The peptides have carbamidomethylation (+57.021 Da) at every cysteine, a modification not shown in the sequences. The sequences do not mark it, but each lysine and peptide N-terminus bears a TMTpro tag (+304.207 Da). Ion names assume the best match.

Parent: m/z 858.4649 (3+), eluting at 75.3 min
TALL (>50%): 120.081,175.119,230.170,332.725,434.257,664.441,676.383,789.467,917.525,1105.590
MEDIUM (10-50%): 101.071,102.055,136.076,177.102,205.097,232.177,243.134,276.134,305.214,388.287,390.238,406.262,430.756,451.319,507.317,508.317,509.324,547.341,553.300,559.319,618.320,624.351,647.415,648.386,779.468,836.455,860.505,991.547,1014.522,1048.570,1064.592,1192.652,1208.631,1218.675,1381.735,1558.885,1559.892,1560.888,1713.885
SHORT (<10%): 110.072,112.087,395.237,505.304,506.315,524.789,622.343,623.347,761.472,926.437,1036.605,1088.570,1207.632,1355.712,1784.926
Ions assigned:
ion	m/z
y1 +R	175.119
y3 +GK	664.441
y3(2+)	332.725
y4 +D	779.468
y4(2+)	390.238
y6 +PD	991.547
y7 +G	1048.570
y7(2+)	524.789
y8 +G	1105.590
y8(2+)	553.300
y9 +L	1218.675
y10 +Y	1381.735
y13 +GFQ	1713.885
y14 +A	1784.926
b1 +E	434.257
b2 +L	547.341
b3 +E	676.383
b4 +L	789.467
b5 +A	860.505
b6 +G	917.525
b7 +F	1064.592
b8 +Q	1192.652
b9 +Y	1355.712
y3-NH3	647.415
y8-NH3	1088.570
a1	406.262
a3	648.386
a4	761.472
a7	1036.605
internal GF-CO	177.102
internal GF	205.097
internal LE	243.134
internal FQ	276.134
immonium Q	101.071
immonium E	102.055
immonium R-NH3	112.087
immonium F	120.081
immonium Y	136.076
cleaved tag	305.214
Best hit: ELELAGFQYLGGPDDGKR
ID confidence: 99%
Calculated monoisotopic mass: 2572.3782 Da
Mass error: -2.1 ppm
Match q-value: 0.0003
Precursor neutral mass: 2572.373 Da

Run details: Species of origin: Arabidopsis thaliana. The sample: material: seedlings; medium: MS solid medium. Cleavage enzyme: trypsin. Fragmentation was carried out by HCD, with Q Exactive HF as the instrument.